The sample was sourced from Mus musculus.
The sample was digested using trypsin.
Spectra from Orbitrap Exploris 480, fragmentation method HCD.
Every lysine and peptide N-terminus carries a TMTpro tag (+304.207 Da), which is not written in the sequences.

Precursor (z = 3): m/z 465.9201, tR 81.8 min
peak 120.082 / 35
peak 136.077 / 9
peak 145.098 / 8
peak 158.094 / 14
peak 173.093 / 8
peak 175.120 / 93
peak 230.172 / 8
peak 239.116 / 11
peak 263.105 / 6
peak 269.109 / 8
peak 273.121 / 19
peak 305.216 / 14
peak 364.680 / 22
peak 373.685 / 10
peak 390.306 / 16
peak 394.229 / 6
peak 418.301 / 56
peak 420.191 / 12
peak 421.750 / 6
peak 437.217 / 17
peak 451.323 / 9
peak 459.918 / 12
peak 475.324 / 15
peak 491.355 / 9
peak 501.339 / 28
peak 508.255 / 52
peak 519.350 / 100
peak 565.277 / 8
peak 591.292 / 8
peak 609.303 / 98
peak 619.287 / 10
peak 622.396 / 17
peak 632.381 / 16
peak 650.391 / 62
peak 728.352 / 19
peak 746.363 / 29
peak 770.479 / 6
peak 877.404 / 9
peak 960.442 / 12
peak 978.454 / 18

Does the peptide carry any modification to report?
No reportable modification.

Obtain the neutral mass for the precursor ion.
It comes to 1394.738 Da, via (m/z − 1.00728) × 3.

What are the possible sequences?
1. LTMHTAFDR | 99%

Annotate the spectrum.
F immonium (120.082) | internal TA-28 (145.098) | y1-17 (158.094) | internal TA (173.093) | y1 (175.120) | internal HT (239.116) | internal FD (263.105) | internal MH (269.109) | y2-17 (273.121) | whole tag (305.216) | y6-18^2 (364.680) | y6^2 (373.685) | a1 (390.306) | b4^2 (394.229) | b1 (418.301) | y3-17 (420.191) | y3 (437.217) | parent-18^3 (459.918) | a2 (491.355) | b2-18 (501.339) | y4 (508.255) | b2 (519.350) | y5-18 (591.292) | y5 (609.303) | a3 (622.396) | b3-18 (632.381) | b3 (650.391) | y6-18 (728.352) | y6 (746.363) | y7 (877.404) | y8-18 (960.442) | y8 (978.454)